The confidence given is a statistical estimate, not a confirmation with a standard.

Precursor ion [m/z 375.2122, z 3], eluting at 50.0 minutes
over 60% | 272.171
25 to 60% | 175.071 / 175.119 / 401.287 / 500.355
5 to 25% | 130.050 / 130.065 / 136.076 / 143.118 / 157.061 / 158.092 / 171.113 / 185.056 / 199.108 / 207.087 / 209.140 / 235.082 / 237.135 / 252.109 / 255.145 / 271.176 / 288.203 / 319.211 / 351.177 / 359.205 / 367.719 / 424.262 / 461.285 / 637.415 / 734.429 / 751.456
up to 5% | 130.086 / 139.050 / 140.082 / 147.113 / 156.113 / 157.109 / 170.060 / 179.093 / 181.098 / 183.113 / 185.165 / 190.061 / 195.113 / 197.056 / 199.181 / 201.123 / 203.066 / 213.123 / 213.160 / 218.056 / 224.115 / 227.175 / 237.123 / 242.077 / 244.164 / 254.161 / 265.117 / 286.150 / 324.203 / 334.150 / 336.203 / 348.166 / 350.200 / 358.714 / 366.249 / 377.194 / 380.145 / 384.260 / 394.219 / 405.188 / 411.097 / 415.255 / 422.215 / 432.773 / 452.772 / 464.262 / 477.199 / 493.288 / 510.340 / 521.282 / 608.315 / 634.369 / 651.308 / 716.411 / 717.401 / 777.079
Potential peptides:
1. DSGLNHVIIR	0.99
Chemical formula: C48H82N16O15; Calculated monoisotopic mass: 1122.6146 Da; Explained intensity: 59%; Protein: Uncharacterized protein ycf39 (KK1_034047, A0A151RPK0); Position in protein: 210-219; Organism: Cajanus cajan
Fragment assignments: y_1 at 175.119; y_2 at 288.203; y_3 at 401.287; y_4 at 500.355; y_5 at 637.415; y_5 2+ at 319.211; y_6 at 751.456; y_7 2+ at 432.773; y_8 2+ at 461.285; b_2 at 203.066; y_1-H2O at 157.109; y_1-NH3 at 158.092; y_2-NH3 at 271.176; y_3-NH3 at 384.260; y_6-NH3 at 734.429; y_6-NH3 2+ at 367.719; y_7-NH3 2+ at 424.262; y_8-NH3 2+ at 452.772; b_2-H2O at 185.056; b_3-H2O at 242.077; a_2 at 175.071; internal GL-CO at 143.118; internal GL at 171.113; internal VI-CO at 185.165; internal II-CO at 199.181; internal HV-CO at 209.140; internal VI at 213.160; internal NH-CO at 224.115; internal II at 227.175; internal HV at 237.135; internal NH at 252.109; internal NHV at 351.177; internal GLNH at 422.215; internal LNHV at 464.262

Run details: Sample from Cajanus cajan. Proteins were proteolysed with trypsin. Instrument | Q Exactive HF.